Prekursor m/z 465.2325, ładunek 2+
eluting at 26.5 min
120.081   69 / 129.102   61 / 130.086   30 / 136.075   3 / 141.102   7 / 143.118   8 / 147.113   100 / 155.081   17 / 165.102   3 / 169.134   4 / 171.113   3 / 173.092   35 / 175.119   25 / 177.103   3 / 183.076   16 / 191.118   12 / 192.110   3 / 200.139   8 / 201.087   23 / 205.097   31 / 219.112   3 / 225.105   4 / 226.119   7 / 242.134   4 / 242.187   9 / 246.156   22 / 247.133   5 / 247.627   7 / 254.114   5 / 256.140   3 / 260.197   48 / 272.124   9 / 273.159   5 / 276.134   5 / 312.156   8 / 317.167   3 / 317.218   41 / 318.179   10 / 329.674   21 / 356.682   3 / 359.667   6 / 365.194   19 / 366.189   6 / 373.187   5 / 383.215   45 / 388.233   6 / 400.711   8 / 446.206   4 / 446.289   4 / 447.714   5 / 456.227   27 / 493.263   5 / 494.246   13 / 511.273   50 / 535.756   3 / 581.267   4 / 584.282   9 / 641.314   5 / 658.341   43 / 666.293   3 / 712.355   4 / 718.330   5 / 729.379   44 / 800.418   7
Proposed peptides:
1) EAAFQHAR | 99%
Modifications: none | Formula: C40H60N14O12 | Monoisotopic mass: 928.4515 Da | Precursor error: -1.1 ppm | Share of listed intensity explained: 53% | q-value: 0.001 | From protein: Cholesteryl ester transfer protein (cetp, A0A8P4K1R6) | Specificity: one end was not made by the enzyme | Residues the ladder does not order: none
Matched peaks: 120.081 (immonium F) | 173.092 (a2) | 175.119 (y1) | 183.076 (b2-H2O) | 191.118 (int AF-CO) | 201.087 (b2) | 219.112 (int AF) | 246.156 (y2) | 247.627 (y4-NH3²⁺) | 254.114 (b3-H2O) | 256.140 (y4²⁺) | 272.124 (b3) | 276.134 (int FQ) | 329.674 (y5²⁺) | 356.682 (y6-NH3²⁺) | 365.194 (y6²⁺) | 366.189 (y3-NH3) | 383.215 (y3) | 400.711 (y7²⁺) | 456.227 (parent-H2O²⁺) | 493.263 (y4-H2O) | 494.246 (y4-NH3) | 511.273 (y4) | 641.314 (y5-NH3) | 658.341 (y5) | 666.293 (b6-H2O) | 712.355 (y6-NH3) | 729.379 (y6) | 800.418 (y7)

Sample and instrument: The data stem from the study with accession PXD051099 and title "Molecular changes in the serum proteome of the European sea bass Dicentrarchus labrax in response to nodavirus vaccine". In terms of species, the sample is from Dicentrarchus labrax. The sample: material: blood serum. Digestion enzyme: trypsin. Note that the instrument was Orbitrap Exploris 480.